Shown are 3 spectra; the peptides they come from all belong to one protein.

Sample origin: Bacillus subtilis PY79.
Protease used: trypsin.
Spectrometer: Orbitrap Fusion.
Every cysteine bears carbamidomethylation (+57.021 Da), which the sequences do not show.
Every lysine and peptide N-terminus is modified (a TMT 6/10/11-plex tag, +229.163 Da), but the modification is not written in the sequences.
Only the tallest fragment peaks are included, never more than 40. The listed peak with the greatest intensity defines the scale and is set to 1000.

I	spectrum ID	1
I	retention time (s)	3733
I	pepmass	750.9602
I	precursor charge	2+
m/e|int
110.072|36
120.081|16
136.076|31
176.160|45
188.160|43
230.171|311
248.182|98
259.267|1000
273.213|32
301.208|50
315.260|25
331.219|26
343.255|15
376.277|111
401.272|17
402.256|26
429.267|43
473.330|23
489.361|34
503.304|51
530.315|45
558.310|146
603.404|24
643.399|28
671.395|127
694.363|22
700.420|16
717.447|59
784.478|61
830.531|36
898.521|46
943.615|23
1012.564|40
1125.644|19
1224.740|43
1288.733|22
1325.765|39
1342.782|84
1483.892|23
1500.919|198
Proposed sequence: AQELINNLK
Posterior probability: 0.99
Other contenders: none
Annotated peaks: y(1) 376.28, y(2) 489.36, y(3) 603.40, y(4) 717.45, y(5) 830.53, y(6) 943.62, b(1) 301.21, b(2) 429.27, b(3) 558.31, b(4) 671.40, b(5) 784.48, b(6) 898.52, b(7) 1012.56, b(8) 1125.64, y(4)-NH3 700.42, a(1) 273.21, a(2) 401.27, a(3) 530.32, a(4) 643.40, prec 1500.92, whole tag 230.17

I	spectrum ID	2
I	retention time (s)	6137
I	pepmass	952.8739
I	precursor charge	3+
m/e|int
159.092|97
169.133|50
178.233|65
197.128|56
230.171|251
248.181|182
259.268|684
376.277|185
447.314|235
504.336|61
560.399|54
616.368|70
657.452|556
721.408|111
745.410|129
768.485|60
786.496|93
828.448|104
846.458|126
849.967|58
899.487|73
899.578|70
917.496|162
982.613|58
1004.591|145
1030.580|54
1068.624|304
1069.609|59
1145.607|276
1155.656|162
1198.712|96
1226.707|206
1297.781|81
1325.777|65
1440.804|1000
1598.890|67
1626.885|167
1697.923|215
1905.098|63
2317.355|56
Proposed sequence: RVAILGGGDSAVDWALM[Oxidation]LEPIAK
Posterior probability: 0.99
Other contenders: none
Annotated peaks: y(1) 376.28, y(2) 447.31, y(3) 560.40, y(4) 657.45, y(5) 786.50, y(6) 899.58, b(11) 1226.71, b(12) 1325.78, b(13) 1440.80, b(14) 1626.89, b(15) 1697.92, y(5)-H2O 768.49, y(7)-CH4SO 982.61, a(11) 1198.71, a(12) 1297.78, a(14) 1598.89, imm(W) 159.09, whole tag 230.17

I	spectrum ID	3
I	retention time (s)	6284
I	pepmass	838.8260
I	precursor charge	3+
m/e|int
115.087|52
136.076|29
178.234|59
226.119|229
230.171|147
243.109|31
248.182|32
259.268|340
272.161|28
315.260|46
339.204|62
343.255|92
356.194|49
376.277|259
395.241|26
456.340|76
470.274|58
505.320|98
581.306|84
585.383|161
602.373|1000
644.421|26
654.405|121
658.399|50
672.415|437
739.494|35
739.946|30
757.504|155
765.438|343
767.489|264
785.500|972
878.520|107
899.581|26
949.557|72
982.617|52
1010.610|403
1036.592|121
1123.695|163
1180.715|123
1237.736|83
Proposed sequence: IIESLPQLGGQLSALYPEK
Posterior probability: 0.99
Other contenders: none
Annotated peaks: y(1) 376.28, y(2) 505.32, y(3) 602.37, y(4) 765.44, y(5) 878.52, y(6) 949.56, y(7) 1036.59, b(1) 343.26, b(2) 456.34, b(3) 585.38, b(4) 672.42, b(5) 785.50, b(7) 1010.61, b(8) 1123.70, b(9) 1180.72, b(10) 1237.74, b(4)-H2O 654.41, b(5)-H2O 767.49, a(1) 315.26, a(4) 644.42, a(5) 757.50, a(7) 982.62, internal PQ 226.12, internal GGQ 243.11, internal LSA 272.16, internal LPQ 339.20, internal QLGG 356.19, internal PQLGGQ 581.31, imm(Y) 136.08, whole tag 230.17

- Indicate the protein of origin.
  Ferredoxin--NADP reductase 2 (yumC, O05268).

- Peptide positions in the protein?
  IIESLPQLGGQLSALYPEK (35-53), AQELINNLK (66-74), RVAILGGGDSAVDWALMLEPIAK (156-178).

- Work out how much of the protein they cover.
  51 of 332 residues (15%).